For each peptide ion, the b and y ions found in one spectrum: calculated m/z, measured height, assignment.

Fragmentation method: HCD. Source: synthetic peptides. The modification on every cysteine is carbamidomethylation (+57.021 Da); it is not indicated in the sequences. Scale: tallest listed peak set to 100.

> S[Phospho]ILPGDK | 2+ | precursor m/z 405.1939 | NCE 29
mz:147.113; rel:8; assignment:y1
mz:208.611; rel:4; assignment:y4^2
mz:262.140; rel:7; assignment:y2
mz:265.153; rel:7; assignment:y5^2
mz:281.090; rel:5; assignment:b2
mz:319.161; rel:11; assignment:y3
mz:416.214; rel:100; assignment:y4
mz:529.298; rel:48; assignment:y5
mz:642.382; rel:3; assignment:y6

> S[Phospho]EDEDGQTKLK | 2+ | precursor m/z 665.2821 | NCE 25
mz:147.113; rel:43; assignment:y1
mz:260.197; rel:41; assignment:y2
mz:297.048; rel:8; assignment:b2
mz:388.292; rel:14; assignment:y3
mz:412.075; rel:17; assignment:b3
mz:459.748; rel:27; assignment:y8^2
mz:489.340; rel:23; assignment:y4
mz:517.262; rel:89; assignment:y9^2
mz:541.118; rel:6; assignment:b4
mz:581.783; rel:48; assignment:y10^2
mz:656.145; rel:18; assignment:b5
mz:674.420; rel:100; assignment:y6
mz:789.446; rel:64; assignment:y7
mz:918.489; rel:64; assignment:y8
mz:942.272; rel:7; assignment:b8
mz:1033.516; rel:35; assignment:y9
mz:1183.451; rel:19; assignment:b10

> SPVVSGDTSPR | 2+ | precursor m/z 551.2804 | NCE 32
mz:175.119; rel:2; assignment:y1
mz:185.092; rel:40; assignment:b2
mz:272.172; rel:4; assignment:y2
mz:284.160; rel:64; assignment:b3
mz:359.204; rel:3; assignment:y3
mz:383.229; rel:15; assignment:b4
mz:460.251; rel:27; assignment:y4
mz:470.261; rel:3; assignment:b5
mz:507.764; rel:12; assignment:y10^2
mz:575.278; rel:4; assignment:y5
mz:632.300; rel:27; assignment:y6
mz:719.332; rel:100; assignment:y7
mz:818.400; rel:74; assignment:y8
mz:917.469; rel:25; assignment:y9

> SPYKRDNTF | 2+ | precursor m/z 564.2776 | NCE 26
mz:166.086; rel:10; assignment:y1
mz:185.092; rel:30; assignment:b2
mz:267.134; rel:12; assignment:y2
mz:348.155; rel:12; assignment:b3
mz:381.177; rel:8; assignment:y3
mz:431.214; rel:18; assignment:b7^2
mz:472.235; rel:64; assignment:y7^2
mz:476.250; rel:4; assignment:b4
mz:481.738; rel:100; assignment:b8^2
mz:520.762; rel:94; assignment:y8^2
mz:632.352; rel:6; assignment:b5
mz:652.305; rel:28; assignment:y5
mz:747.378; rel:18; assignment:b6
mz:780.400; rel:36; assignment:y6
mz:861.421; rel:12; assignment:b7
mz:943.463; rel:52; assignment:y7
mz:962.469; rel:2; assignment:b8
mz:1040.516; rel:4; assignment:y8

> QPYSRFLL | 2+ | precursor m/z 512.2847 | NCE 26
mz:132.102; rel:80; assignment:y1
mz:245.186; rel:25; assignment:y2
mz:399.729; rel:16; assignment:y6^2
mz:446.737; rel:34; assignment:b7^2
mz:448.255; rel:16; assignment:y7^2
mz:548.355; rel:19; assignment:y4
mz:635.388; rel:62; assignment:y5
mz:798.451; rel:100; assignment:y6
mz:895.504; rel:9; assignment:y7

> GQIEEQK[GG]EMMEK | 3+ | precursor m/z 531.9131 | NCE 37
mz:147.113; rel:52; assignment:y1
mz:186.087; rel:100; assignment:b2
mz:276.155; rel:37; assignment:y2
mz:299.171; rel:7; assignment:b3
mz:407.196; rel:43; assignment:y3
mz:428.214; rel:3; assignment:b4
mz:455.212; rel:4; assignment:y6^2
mz:519.241; rel:4; assignment:y7^2
mz:538.236; rel:57; assignment:y4
mz:667.279; rel:54; assignment:y5
mz:909.417; rel:25; assignment:y6
mz:1166.518; rel:16; assignment:y8
mz:1295.561; rel:6; assignment:y9

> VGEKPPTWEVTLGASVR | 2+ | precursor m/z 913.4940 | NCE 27
mz:175.119; rel:5; assignment:y1
mz:286.140; rel:10; assignment:b3
mz:414.235; rel:18; assignment:b4
mz:489.278; rel:2; assignment:y5
mz:511.287; rel:5; assignment:b5
mz:609.828; rel:8; assignment:y11^2
mz:706.880; rel:100; assignment:y13^2
mz:770.928; rel:12; assignment:y14^2
mz:802.478; rel:5; assignment:y8
mz:895.467; rel:2; assignment:b8
mz:931.521; rel:8; assignment:y9
mz:1117.600; rel:5; assignment:y10
mz:1123.578; rel:2; assignment:b10
mz:1218.648; rel:5; assignment:y11
mz:1315.700; rel:18; assignment:y12
mz:1412.753; rel:88; assignment:y13

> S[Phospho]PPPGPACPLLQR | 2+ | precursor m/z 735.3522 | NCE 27
mz:175.119; rel:3; assignment:y1
mz:303.178; rel:3; assignment:y2
mz:362.111; rel:6; assignment:b3
mz:416.262; rel:2; assignment:y3
mz:516.185; rel:2; assignment:b5
mz:554.800; rel:6; assignment:y10^2
mz:603.327; rel:100; assignment:y11^2
mz:626.398; rel:7; assignment:y5
mz:651.853; rel:13; assignment:y12^2
mz:786.429; rel:4; assignment:y6
mz:857.466; rel:1; assignment:y7
mz:954.519; rel:9; assignment:y8
mz:1011.540; rel:4; assignment:y9
mz:1108.593; rel:87; assignment:y10
mz:1205.646; rel:11; assignment:y11

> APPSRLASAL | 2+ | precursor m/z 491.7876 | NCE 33
mz:132.102; rel:5; assignment:y1
mz:169.097; rel:13; assignment:b2
mz:203.139; rel:2; assignment:y2
mz:390.722; rel:3; assignment:b8^2
mz:407.743; rel:4; assignment:y8^2
mz:456.269; rel:26; assignment:y9^2
mz:693.404; rel:2; assignment:b7
mz:717.425; rel:4; assignment:y7
mz:780.436; rel:4; assignment:b8
mz:814.478; rel:100; assignment:y8
mz:851.473; rel:3; assignment:b9
mz:911.531; rel:3; assignment:y9

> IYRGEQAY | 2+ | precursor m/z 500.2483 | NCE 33
mz:182.081; rel:100; assignment:y1
mz:253.118; rel:24; assignment:y2
mz:277.155; rel:2; assignment:b2
mz:310.164; rel:3; assignment:b5^2
mz:374.193; rel:8; assignment:b6^2
mz:409.711; rel:4; assignment:b7^2
mz:433.256; rel:8; assignment:b3
mz:619.320; rel:40; assignment:b5
mz:723.342; rel:15; assignment:y6
mz:747.378; rel:83; assignment:b6
mz:818.416; rel:53; assignment:b7
mz:886.405; rel:22; assignment:y7